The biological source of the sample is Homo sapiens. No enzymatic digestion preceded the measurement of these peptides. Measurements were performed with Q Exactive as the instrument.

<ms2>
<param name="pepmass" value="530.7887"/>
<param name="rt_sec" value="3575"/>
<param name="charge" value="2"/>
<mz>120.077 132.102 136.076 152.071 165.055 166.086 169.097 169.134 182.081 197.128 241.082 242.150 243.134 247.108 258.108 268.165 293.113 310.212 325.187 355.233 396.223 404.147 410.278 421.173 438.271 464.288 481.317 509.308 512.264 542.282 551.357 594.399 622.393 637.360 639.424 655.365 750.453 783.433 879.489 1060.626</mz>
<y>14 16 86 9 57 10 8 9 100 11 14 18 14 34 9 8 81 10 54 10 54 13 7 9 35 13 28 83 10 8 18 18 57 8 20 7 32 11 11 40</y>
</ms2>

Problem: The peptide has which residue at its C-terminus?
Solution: Tyrosine (Y)

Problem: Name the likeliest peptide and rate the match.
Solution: APVQILQEY
P(correct): 0.98

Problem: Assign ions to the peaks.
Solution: 136.076 (imm Y), 169.097 (b(2)), 169.134 (internal PV-CO), 182.081 (y(1)), 197.128 (internal PV), 242.150 (internal QI), 258.108 (internal QE), 268.165 (b(3)), 293.113 (y(2)-H2O), 325.187 (internal PVQ), 355.233 (internal QIL), 396.223 (b(4)), 421.173 (y(3)-H2O), 438.271 (internal PVQI), 481.317 (a(5)), 509.308 (b(5)), 551.357 (internal PVQIL), 594.399 (a(6)), 622.393 (b(6)), 750.453 (b(7)), 879.489 (b(8))

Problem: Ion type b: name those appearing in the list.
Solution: b2, b3, b4, b5, b6, b7 and b8.

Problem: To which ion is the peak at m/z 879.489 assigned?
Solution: The ion b(8) accounts for m/z 879.489: the first 8 residues (APVQILQE), charge 1+.